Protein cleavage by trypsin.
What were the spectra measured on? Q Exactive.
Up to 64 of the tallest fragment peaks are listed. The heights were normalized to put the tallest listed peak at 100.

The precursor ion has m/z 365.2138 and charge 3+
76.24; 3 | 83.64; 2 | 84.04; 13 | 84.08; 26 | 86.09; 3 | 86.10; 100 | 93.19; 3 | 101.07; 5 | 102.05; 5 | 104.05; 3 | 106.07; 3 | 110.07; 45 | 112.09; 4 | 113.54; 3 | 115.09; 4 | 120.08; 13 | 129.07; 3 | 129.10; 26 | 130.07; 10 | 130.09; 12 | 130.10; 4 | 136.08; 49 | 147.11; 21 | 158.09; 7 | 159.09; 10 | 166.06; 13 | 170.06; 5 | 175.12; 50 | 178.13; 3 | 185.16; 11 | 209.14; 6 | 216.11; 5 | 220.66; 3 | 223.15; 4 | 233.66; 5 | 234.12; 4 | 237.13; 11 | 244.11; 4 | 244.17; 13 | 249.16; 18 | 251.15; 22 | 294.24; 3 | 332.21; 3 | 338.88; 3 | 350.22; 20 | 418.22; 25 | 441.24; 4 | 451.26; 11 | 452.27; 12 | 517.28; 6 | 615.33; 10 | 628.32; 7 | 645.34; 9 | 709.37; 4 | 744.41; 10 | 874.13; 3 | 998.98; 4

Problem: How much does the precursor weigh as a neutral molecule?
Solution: 1092.620 Da, the result of (m/z minus 1.00728) times 3.

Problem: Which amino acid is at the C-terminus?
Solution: R, arginine.

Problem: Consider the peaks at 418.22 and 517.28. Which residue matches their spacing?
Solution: They sit 99.06 apart, and that matches valine (V) (residue mass 99.07).

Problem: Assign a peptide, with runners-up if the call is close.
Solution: VIHVQVGWR
Posterior probability: 0.99

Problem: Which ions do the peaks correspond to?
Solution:
imm(Q-17): 84.04
imm(L/I): 86.10
imm(Q): 101.07
imm(H): 110.07
imm(R-17): 112.09
y1-17: 158.09
imm(W): 159.09
y1: 175.12
a2: 185.16
internal HV-28: 209.14
internal GW-28: 216.11
internal IH-28: 223.15
internal HV: 237.13
internal GW: 244.11
internal IH: 251.15
b3-18: 332.21
b3: 350.22
y3: 418.22
y7(2+): 441.24
y4: 517.28
y5-17: 628.32
y5: 645.34
y6: 744.41

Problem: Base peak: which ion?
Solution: That's imm(L/I) at m/z 86.10, in other words the immonium ion of leucine or isoleucine.

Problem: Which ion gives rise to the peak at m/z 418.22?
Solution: The peak at m/z 418.22 is assigned to y3, which represents the last 3 residues (GWR), charge 1+.